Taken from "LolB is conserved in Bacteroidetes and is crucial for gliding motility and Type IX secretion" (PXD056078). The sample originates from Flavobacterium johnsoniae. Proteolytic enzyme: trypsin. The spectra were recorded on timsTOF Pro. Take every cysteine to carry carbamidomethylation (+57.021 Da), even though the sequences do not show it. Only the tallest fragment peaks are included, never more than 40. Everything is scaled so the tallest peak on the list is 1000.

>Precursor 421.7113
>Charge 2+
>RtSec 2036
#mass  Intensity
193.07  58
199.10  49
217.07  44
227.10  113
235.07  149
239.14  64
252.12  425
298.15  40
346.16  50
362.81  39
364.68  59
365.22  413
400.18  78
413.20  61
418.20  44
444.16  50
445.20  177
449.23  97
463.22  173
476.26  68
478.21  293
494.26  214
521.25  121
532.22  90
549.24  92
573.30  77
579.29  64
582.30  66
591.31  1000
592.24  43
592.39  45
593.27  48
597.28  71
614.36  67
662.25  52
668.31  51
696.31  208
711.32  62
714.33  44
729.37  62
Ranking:
1. NHPEAFK, probability 0.98
Modified residues: none | Elemental formula: C38H55N11O11 | Calculated monoisotopic mass: 841.4083 Da | Precursor mass error: -0.2 ppm | Bonds covered: 5 of 6 | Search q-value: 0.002 | From protein: Large ribosomal subunit protein bL20 (rplT, A5FP04) | Residues: 101-107 | Organism: Flavobacterium johnsoniae | Peptide ends: one end was not made by the enzyme | Order not shown by the fragments: N1-H2
Peak assignments: [(227.10, "PE internal"), (365.22, "y3"), (413.20, "parent-17(2+)"), (445.20, "PEAF internal"), (476.26, "y4-18"), (478.21, "b4"), (494.26, "y4"), (521.25, "a5"), (549.24, "b5"), (573.30, "y5-18"), (591.31, "y5"), (696.31, "b6")]